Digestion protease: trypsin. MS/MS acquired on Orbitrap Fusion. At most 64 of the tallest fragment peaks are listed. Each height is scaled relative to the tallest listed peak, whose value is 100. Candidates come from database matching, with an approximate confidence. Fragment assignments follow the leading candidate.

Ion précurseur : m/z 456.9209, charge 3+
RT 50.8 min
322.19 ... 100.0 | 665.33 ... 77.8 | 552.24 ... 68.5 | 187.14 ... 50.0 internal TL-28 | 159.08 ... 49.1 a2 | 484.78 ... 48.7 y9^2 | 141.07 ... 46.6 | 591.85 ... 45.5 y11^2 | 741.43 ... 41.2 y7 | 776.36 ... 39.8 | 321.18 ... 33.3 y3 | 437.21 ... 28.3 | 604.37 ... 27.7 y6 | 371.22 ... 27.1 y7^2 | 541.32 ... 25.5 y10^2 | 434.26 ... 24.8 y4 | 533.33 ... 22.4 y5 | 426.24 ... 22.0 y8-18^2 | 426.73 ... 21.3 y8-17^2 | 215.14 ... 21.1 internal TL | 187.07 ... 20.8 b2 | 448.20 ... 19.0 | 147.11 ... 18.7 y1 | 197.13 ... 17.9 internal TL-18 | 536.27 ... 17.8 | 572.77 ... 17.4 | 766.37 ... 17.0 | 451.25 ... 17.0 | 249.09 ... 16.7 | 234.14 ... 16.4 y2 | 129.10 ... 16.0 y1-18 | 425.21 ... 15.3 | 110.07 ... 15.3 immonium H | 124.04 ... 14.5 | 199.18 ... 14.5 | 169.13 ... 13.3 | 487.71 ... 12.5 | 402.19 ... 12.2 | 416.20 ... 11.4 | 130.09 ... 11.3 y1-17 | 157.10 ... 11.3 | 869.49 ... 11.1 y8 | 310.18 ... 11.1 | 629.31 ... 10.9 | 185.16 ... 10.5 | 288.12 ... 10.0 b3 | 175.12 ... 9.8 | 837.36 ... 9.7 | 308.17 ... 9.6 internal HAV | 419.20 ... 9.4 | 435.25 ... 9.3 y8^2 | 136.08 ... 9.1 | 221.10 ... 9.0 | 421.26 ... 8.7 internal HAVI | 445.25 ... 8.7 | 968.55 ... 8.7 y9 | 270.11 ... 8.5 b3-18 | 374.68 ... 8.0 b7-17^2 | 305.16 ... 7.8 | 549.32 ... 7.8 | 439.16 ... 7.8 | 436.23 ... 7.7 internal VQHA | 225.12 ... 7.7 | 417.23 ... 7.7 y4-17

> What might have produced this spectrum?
{"GETLVQHAVISSK": 0.99}

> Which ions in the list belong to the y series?
y1, y2, y3, y4, y5, y6, y7, y8, y9, y10 and y11.